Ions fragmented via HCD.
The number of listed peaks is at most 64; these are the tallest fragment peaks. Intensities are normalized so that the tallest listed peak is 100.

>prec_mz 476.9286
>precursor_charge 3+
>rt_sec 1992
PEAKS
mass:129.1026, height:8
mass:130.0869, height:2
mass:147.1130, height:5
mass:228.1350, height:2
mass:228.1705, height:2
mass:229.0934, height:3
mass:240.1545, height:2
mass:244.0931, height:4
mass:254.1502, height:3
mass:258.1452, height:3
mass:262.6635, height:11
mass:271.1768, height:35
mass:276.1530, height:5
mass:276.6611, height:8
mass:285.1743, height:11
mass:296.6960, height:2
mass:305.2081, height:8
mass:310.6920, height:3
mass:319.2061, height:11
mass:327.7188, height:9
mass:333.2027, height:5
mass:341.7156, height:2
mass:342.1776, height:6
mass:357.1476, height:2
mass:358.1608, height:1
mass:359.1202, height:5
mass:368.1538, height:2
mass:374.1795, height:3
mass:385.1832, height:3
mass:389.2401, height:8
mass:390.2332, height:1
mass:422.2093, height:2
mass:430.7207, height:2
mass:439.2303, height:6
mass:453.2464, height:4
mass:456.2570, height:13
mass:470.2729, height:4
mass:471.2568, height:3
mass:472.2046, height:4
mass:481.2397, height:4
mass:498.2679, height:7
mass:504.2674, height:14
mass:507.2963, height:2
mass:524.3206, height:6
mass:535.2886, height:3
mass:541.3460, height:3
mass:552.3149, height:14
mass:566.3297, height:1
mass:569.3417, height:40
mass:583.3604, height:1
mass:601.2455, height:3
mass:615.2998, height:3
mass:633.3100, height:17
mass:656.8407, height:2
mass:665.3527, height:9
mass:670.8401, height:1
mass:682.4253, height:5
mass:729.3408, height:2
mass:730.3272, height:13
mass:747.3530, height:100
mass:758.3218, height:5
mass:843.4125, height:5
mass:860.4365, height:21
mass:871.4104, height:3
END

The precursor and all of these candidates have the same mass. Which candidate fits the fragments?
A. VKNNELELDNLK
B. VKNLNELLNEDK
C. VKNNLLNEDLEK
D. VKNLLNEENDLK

Choice C (VKNNLLNEDLEK). Totals of matched b and y ions: 4 for A, 7 for B, 16 for C and 7 for D.

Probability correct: 99%
Assigned peaks: 129.1026 = y1-H2O+, 130.0869 = y1-NH3+, 147.1130 = y1+, 228.1350 = internal NL, 228.1705 = b2+, 229.0934 = internal NN, 244.0931 = internal NE, 258.1452 = y2-H2O+, 276.1530 = y2+, 276.6611 = b5-NH3++, 285.1743 = b5++, 333.2027 = b6-NH3++, 341.7156 = b6++, 342.1776 = internal NNL, 358.1608 = internal EDL, 359.1202 = internal NED, 374.1795 = y6++, 389.2401 = y3+, 422.2093 = y7-NH3++, 430.7207 = y7++, 439.2303 = b4-NH3+, 456.2570 = b4+, 470.2729 = internal KNNL, 471.2568 = precursor-NH3+++, 472.2046 = internal LNED, 504.2674 = y4+, 541.3460 = a5+, 552.3149 = b5-NH3+, 569.3417 = b5+, 615.2998 = y5-H2O+, 633.3100 = y5+, 656.8407 = y11-NH3++, 665.3527 = y11++, 682.4253 = b6+, 729.3408 = y6-H2O+, 730.3272 = y6-NH3+, 747.3530 = y6+, 843.4125 = y7-NH3+, 860.4365 = y7+